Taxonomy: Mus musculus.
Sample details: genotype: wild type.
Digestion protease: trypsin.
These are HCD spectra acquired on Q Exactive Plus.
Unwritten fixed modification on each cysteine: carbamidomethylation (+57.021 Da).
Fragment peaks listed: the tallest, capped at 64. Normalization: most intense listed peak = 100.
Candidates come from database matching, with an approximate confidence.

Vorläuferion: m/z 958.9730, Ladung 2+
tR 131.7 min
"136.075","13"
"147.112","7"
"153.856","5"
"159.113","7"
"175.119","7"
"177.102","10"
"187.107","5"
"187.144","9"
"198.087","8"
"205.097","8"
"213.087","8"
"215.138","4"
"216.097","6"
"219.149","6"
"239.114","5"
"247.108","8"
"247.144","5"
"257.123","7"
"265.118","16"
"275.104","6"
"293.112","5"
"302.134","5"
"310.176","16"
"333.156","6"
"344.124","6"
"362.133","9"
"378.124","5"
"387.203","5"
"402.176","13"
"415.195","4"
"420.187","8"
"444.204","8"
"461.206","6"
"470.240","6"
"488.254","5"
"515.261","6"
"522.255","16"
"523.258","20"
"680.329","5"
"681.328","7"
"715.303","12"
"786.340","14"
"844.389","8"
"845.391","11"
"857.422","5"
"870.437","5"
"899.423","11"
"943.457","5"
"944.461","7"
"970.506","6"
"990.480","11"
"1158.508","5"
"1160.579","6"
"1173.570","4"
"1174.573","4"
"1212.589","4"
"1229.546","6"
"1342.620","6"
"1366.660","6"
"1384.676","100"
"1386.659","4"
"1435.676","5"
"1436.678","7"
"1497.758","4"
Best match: GFNTLPSTEISMYTLSR
Probability correct: 90%
PTMs: none
Molecular formula: C84H133N21O28S
Calculated mass: 1915.9350 Da
Error: -1.8 ppm
Share of listed intensity explained: 34%
Bond coverage: 6 of 16
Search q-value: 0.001
Stretches of unproven order: G1-F2, N3-T4, P6-E9, S11-S16
Fragment assignments:
"136.075","13" = imm(Y)
"147.112","7" = none
"153.856","5" = none
"159.113","7" = none
"175.119","7" = y1+
"177.102","10" = a2+
"187.107","5" = none
"187.144","9" = none
"198.087","8" = none
"205.097","8" = b2+
"213.087","8" = none
"215.138","4" = none
"216.097","6" = none
"219.149","6" = none
"239.114","5" = none
"247.108","8" = none
"247.144","5" = none
"257.123","7" = none
"265.118","16" = none
"275.104","6" = none
"293.112","5" = none
"302.134","5" = none
"310.176","16" = none
"333.156","6" = none
"344.124","6" = none
"362.133","9" = none
"378.124","5" = none
"387.203","5" = none
"402.176","13" = b4-H2O+
"415.195","4" = none
"420.187","8" = b4+
"444.204","8" = none
"461.206","6" = EISM internal
"470.240","6" = none
"488.254","5" = none
"515.261","6" = b5-H2O+
"522.255","16" = none
"523.258","20" = none
"680.329","5" = none
"681.328","7" = none
"715.303","12" = none
"786.340","14" = none
"844.389","8" = none
"845.391","11" = none
"857.422","5" = y7+
"870.437","5" = none
"899.423","11" = none
"943.457","5" = none
"944.461","7" = none
"970.506","6" = y8+
"990.480","11" = none
"1158.508","5" = none
"1160.579","6" = none
"1173.570","4" = none
"1174.573","4" = none
"1212.589","4" = none
"1229.546","6" = none
"1342.620","6" = none
"1366.660","6" = y12-H2O+
"1384.676","100" = y12+
"1386.659","4" = none
"1435.676","5" = none
"1436.678","7" = none
"1497.758","4" = y13+